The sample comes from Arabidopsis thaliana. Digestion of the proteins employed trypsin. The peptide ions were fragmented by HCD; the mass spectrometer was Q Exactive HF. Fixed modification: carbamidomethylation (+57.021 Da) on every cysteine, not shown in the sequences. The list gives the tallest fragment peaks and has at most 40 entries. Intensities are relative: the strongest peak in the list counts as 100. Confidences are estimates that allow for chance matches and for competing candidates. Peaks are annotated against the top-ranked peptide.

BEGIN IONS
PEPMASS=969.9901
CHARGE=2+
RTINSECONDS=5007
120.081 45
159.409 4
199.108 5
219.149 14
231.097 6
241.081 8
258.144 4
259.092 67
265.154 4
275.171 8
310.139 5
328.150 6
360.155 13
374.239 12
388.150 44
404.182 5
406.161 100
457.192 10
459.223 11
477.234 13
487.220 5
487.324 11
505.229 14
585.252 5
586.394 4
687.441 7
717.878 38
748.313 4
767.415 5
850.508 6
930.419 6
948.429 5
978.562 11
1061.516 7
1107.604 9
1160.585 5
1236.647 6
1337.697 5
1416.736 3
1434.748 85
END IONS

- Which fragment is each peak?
  275.17: y2+ +QK
374.24: y3+ +V
487.32: y4+ +I
586.39: y5+ +V
687.44: y6+ +T
850.51: y7+ +Y
978.56: y9+ +GA
1107.60: y10+ +E
1236.65: y11+ +E
1337.70: y12+ +T
1434.75: y13+ +P
717.88: y13++
767.42: y14++ +V
259.09: b2+ +EE
406.16: b3+ +F
505.23: b4+ +V
258.14: y2-NH3+
1416.74: y13-H2O+
241.08: b2-H2O+
388.15: b3-H2O+
487.22: b4-H2O+
231.10: a2+
477.23: a4+
199.11: internal-PT
310.14: internal-PTE-H2O
328.15: internal-PTE
457.19: internal-PTEE
585.25: internal-PTEEGA
120.08: imm(F)

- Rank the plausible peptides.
  * EEFVPTEEGAYTVIVQK	very high